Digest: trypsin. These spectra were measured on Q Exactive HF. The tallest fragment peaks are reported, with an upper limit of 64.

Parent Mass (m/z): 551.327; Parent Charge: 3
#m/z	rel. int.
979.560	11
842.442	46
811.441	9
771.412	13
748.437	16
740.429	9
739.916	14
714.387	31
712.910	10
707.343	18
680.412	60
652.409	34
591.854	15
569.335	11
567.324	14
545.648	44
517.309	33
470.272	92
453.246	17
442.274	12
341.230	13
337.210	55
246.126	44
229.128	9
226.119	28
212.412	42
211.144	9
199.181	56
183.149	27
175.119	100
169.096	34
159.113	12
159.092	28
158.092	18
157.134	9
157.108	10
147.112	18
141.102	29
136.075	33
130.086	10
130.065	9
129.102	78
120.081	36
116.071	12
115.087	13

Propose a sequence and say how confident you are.
RALEPLLADRLTQR 99%

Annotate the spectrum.
157.11 -> y1-H2O, 158.09 -> y1-NH3, 175.12 -> y1, 183.15 -> internal PL-CO, 211.14 -> internal PL, 337.21 -> y5(2+), 341.23 -> b3, 453.25 -> b4-NH3, 470.27 -> b4, 517.31 -> y4, 545.65 -> prec-NH3(3+), 567.32 -> b5, 591.85 -> y10(2+), 680.41 -> b6, 712.91 -> y12(2+), 739.92 -> y13-NH3(2+), 748.44 -> y13(2+), 771.41 -> y6-NH3, 842.44 -> y7-NH3, 979.56 -> b9

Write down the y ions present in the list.
y1, y4, y5, y10, y12 and y13.

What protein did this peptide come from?
HemY protein (SAMN04488557_3499, A0A1I7NTW8, Hyphomicrobium facile), residues 348 to 361.